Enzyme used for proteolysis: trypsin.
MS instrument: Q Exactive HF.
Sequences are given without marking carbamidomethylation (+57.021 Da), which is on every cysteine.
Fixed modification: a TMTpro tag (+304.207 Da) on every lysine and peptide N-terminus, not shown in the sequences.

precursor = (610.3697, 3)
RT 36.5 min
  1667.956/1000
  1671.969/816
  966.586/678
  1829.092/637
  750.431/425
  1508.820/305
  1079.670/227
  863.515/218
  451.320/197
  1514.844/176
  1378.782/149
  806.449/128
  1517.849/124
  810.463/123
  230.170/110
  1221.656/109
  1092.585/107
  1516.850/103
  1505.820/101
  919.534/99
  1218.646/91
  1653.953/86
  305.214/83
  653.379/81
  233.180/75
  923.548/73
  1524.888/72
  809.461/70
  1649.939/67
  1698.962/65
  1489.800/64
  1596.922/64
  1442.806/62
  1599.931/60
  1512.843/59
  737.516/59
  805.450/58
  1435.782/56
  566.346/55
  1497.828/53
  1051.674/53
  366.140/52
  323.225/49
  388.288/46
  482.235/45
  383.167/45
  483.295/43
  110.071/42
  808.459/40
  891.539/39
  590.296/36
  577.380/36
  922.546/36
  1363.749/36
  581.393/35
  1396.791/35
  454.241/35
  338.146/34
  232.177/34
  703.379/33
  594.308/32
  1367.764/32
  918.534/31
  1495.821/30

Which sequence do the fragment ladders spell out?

The precursor ion at m/z 610.3697 carries charge 3+, so its neutral mass is 1828.087 Da.

The y series is read from the C-terminus and starts from water plus a proton (19.018):
y1 451.320: +432.302 = K(+304.21)
y2 566.346: +115.026 = D
y3 653.379: +87.033 = S
y4 750.431: +97.052 = P
y5 863.515: +113.084 = L/I
y(n) 1092.585: +229.070 = possibly D + N (order not shown)
Step from the final y ion to the whole peptide (MH+): 736.51 = K(+304.21) with the terminal +304.21

b ladder as read from the N-terminus, with a proton (1.007) as the base:
b1 737.516: +736.509 = K(+304.21) with the terminal +304.21
b(n) 966.586: +229.070 = possibly D + N (order not shown)
b(n) 1079.670: +113.084 = L/I
b(n) 1378.782: +299.112 = residues not identified by this step
Difference between MH+ less water and the last b ion: 432.30 = K(+304.21)

These singly charged ions give only part of the sequence: K[gap 229.070]LPSDK. Mass does not tell L from I, so L stands for either.

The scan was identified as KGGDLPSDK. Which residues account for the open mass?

GGD accounts for the 229.070 gap (calc. 229.070).
Whole peptide: calculated 1828.088 Da, measured 1828.087.

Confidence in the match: confident
Annotation:
- y_1, 451.320
- y_2, 566.346
- y_3, 653.379
- y_4, 750.431
- y_5, 863.515
- y_8, 1092.585
- b_1, 737.516
- b_4, 966.586
- b_5, 1079.670
- b_8, 1378.782
- a_5, 1051.674
- precursor, 1829.092
- tag ion, 305.214